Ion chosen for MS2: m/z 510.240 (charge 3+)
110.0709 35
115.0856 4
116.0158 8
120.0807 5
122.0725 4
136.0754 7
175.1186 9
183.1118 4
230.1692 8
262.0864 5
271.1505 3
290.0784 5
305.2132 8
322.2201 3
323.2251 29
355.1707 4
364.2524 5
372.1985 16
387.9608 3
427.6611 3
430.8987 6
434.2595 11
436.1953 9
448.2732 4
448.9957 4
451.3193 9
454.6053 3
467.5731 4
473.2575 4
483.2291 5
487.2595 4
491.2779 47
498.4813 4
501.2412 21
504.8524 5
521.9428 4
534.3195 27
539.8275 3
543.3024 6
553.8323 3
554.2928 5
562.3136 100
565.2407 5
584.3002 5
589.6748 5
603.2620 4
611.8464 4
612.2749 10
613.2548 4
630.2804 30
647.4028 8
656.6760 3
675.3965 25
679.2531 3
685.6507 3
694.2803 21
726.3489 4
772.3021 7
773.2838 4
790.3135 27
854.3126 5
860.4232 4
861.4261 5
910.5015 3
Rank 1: [TMTpro]-EGALC[Carbamidomethyl]EENM[Oxidation]R
Probability: 0.99
Molecular formula: C54[13C]7H102N16[15N]2O23S2
Theoretical neutral mass: 1527.6982 Da
Matched intensity: 59%
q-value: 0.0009
Organism: Homo sapiens
Explained peaks: 175.12: y1 | 436.20: y3 | 565.24: y4 | 694.28: y5 | 854.31: y6 | 427.66: y6^2 | 434.26: b1 | 491.28: b2 | 562.31: b3 | 675.40: b4 | 372.20: y3-CH4SO | 501.24: y4-CH4SO | 630.28: y5-CH4SO | 790.31: y6-CH4SO | 534.32: a3 | 647.40: a4 | 262.09: int NM[Oxidation] | 290.08: int C[Carbamidomethyl]E | 305.21: cleaved tag

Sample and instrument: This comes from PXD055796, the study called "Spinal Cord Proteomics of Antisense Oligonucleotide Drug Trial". Species sampled: Homo sapiens. Digestion of the proteins employed trypsin. MS instrument: Orbitrap Astral | fragmentation: HCD.